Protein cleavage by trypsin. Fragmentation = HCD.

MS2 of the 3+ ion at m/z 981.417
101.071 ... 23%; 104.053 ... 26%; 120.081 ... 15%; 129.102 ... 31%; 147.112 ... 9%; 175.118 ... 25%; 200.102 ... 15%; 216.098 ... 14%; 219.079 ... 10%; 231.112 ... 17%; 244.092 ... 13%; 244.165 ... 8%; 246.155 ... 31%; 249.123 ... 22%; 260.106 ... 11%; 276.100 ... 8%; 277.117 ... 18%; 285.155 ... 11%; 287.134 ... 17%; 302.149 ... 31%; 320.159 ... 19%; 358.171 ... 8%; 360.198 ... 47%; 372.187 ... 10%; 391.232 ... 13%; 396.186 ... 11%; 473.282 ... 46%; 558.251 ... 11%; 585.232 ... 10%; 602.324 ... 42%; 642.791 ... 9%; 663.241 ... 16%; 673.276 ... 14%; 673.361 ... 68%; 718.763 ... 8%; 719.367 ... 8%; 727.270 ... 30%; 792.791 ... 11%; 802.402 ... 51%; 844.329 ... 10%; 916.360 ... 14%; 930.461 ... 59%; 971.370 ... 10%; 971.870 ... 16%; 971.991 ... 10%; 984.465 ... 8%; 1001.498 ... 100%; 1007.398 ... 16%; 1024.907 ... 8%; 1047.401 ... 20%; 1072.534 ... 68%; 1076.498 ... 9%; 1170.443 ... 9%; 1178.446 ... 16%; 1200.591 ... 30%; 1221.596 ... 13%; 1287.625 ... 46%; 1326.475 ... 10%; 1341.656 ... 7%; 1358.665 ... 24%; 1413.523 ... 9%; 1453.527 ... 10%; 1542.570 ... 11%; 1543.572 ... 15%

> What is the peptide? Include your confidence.
KQDDADQDMMM[+15.9949]AGMASQAAQEAEINAR
Certainty: 0.95
Could also be: none close

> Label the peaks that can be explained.
* 101.071 = imm. Q
* 104.053 = imm. M
* 120.081 = b2-18(2+)
* 175.118 = y1
* 200.102 = internal QA
* 216.098 = internal SQ
* 219.079 = internal M[+15.9949]A
* 244.092 = internal QD
* 246.155 = y2
* 260.106 = internal AGM
* 276.100 = internal M[+15.9949]AG
* 287.134 = internal ASQ
* 358.171 = internal ASQA
* 360.198 = y3
* 372.187 = b3
* 473.282 = y4
* 558.251 = b5
* 602.324 = y5
* 663.241 = b11(2+)
* 673.276 = b6
* 673.361 = y6
* 718.763 = b13-17(2+)
* 727.270 = b13(2+)
* 792.791 = b14(2+)
* 802.402 = y7
* 916.360 = b8
* 930.461 = y8
* 971.370 = b18(2+)
* 971.870 = b18(2+) isotope
* 984.465 = y9-17
* 1001.498 = y9
* 1047.401 = b9
* 1072.534 = y10
* 1178.446 = b10
* 1200.591 = y11
* 1287.625 = y12
* 1358.665 = y13
* 1453.527 = b13

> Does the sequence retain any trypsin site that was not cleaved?
The enzyme failed to cut after K1, giving a count of 1.

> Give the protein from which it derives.
Laminin subunit gamma-1 (LAMC1, P11047), residues 1478 to 1504.

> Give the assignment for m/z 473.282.
What appears at m/z 473.282 is y4, namely the last 4 residues (INAR), charge 1+.

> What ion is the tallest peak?
Assignment for m/z 1001.498: y9, i.e. the last 9 residues (AQEAEINAR), charge 1+.